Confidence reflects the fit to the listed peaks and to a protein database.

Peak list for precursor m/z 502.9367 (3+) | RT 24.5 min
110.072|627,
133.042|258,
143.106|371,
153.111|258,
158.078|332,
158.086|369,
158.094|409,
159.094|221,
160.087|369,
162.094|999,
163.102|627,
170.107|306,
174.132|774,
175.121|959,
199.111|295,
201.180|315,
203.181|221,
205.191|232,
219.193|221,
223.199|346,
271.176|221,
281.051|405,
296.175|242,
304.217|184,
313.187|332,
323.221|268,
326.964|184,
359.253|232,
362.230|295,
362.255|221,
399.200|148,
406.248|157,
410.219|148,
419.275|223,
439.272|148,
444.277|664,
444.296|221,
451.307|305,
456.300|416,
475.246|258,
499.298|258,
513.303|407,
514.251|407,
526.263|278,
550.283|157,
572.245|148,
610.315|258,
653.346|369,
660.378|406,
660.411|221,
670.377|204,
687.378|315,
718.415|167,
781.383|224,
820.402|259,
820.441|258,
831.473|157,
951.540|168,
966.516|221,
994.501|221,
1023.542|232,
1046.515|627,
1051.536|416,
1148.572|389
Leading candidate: [iTRAQ8plex]-RPEC[Carbamidomethyl]FGPALR (prob. 99%)
Elemental formula: C59[13C]7H107N20[15N]O17S; Mass error: -13.1 ppm; Matched intensity: 28%; Backbone bonds with an ion: 8 of 9; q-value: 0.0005; Stretches of unproven order: P2-E3
Peak identities:
175.121  y1
456.300  y4
660.378  y6
820.402  y7
1046.515  y9
994.501  b5
1051.536  b6
526.263  b6²⁺
1148.572  b7
610.315  b8²⁺
158.094  y1-NH3
271.176  y2-NH3
439.272  y4-NH3
670.377  b3-NH3
966.516  a5
133.042  imm(C(cam))

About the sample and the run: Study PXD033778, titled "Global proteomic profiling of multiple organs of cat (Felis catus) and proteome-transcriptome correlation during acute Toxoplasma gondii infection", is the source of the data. The sample under study is from Felis catus. Proteins were cut into peptides with trypsin. Instrument for these spectra: TripleTOF 5600.